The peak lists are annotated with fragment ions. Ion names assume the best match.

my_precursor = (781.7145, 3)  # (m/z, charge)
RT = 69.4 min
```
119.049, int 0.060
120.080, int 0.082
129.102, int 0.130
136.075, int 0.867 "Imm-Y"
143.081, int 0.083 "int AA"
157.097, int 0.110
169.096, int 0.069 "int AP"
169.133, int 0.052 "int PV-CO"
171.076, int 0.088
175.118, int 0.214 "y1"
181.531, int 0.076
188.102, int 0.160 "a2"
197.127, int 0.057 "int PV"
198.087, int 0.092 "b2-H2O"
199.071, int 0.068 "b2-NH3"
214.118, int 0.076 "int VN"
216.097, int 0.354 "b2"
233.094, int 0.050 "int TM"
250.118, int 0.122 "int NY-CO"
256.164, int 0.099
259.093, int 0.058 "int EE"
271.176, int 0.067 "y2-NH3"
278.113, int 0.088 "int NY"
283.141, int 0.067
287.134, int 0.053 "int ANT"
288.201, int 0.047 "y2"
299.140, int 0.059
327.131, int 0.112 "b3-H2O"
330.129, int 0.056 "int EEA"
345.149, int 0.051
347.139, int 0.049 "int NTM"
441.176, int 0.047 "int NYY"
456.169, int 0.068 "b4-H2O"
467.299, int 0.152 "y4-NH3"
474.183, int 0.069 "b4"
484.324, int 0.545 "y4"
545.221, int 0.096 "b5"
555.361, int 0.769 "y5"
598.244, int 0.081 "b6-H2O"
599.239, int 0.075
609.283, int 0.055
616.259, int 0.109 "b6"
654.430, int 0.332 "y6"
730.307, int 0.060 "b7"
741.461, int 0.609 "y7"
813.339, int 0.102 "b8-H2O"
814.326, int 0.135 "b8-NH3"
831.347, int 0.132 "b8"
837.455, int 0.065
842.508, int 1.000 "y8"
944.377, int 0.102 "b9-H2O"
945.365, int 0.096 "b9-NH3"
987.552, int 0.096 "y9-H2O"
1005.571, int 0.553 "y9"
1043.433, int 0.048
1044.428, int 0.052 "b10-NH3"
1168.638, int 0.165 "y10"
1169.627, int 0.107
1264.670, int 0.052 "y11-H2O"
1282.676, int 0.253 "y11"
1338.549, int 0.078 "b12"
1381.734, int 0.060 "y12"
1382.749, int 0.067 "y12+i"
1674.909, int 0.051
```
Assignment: NTEEAANTMVNYYTSVAPVLR, probability 0.99
PTMs: none
Molecular formula: C101H159N27O35S
Monoisotopic mass: 2342.1213 Da
Precursor mass error: +0.2 ppm
Share of listed intensity explained: 88%
Backbone bonds with an ion: 17 of 20
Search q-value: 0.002
Protein match: Polypyrimidine tract-binding protein 1 (Ptbp1, P17225)
Location: 101-121
Protein's organism: Mus musculus
Precursor neutral mass: 2342.122 Da
Residues whose order the peaks leave open: N1-T2, P18-V19

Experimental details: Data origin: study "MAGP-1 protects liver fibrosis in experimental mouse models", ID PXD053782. The sample comes from Mus musculus. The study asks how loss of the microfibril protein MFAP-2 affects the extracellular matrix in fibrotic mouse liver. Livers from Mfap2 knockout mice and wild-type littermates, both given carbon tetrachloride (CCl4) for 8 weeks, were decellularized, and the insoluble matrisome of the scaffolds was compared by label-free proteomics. The sample: material: liver extracellular matrix scaffold; genotype: wild type (Mfap2+/+ littermate); treatment: carbon tetrachloride (CCl4) injection; time: 8 weeks of CCl4; extract: decellularized insoluble matrix, in-solution digest. The proteins were cleaved with trypsin. Instrument: LTQ Orbitrap Elite, HCD.